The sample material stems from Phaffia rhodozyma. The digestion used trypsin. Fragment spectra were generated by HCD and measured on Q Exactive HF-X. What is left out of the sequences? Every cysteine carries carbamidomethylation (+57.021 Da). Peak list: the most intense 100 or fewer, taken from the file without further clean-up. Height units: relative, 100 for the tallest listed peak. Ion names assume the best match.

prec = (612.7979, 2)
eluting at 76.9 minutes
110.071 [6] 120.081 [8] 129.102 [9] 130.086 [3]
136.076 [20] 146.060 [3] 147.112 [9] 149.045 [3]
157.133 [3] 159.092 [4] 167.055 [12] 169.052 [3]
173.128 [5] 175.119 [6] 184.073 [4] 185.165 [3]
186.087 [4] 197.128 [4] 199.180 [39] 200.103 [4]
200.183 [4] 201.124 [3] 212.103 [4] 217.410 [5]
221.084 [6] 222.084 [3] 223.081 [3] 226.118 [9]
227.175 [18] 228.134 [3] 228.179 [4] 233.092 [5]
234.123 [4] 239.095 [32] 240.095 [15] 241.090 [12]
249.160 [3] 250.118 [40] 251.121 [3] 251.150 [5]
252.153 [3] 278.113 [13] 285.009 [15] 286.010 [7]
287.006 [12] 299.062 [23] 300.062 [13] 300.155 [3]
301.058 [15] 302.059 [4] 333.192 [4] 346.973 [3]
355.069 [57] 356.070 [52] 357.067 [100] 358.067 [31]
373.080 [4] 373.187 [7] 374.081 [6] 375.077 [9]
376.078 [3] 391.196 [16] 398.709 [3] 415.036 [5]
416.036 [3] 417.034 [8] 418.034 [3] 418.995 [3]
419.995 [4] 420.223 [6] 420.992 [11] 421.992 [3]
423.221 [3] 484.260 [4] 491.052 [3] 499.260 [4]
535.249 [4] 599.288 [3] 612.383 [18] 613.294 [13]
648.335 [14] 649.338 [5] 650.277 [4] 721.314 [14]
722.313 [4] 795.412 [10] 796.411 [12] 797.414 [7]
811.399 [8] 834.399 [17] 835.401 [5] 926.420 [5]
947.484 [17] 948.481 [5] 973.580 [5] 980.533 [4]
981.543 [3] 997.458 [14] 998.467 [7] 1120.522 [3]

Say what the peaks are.
y1+ 147.11 | y2+ 333.19 | y3+ 420.22 | y4+ 535.25 | y5+ 650.28 | y6+ 721.31 | y7+ 834.40 | y8+ 947.48 | b2+ 278.11 | b3+ 391.20 | y1-H2O+ 129.10 | y1-NH3+ 130.09 | b3-H2O+ 373.19 | a2+ 250.12 | int. LAD 300.16 | Imm-Y 136.08 | Imm-W 159.09 | a2+ isotope 251.12 | y6+ isotope 722.31 | y7+ isotope 835.40 | y8+ isotope 948.48

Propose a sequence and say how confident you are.
NYLLADDSWK
Certainty: confident
Alternatives: none close

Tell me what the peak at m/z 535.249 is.
The peak at m/z 535.249 comes from y4+, that is, the last 4 residues (DSWK), charge 1+.

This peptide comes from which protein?
Nucleolar GTP-binding protein 1 (A0A0F7SWH5), residues 418 to 427.

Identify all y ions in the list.
y1, y2, y3, y4, y5, y6, y7 and y8.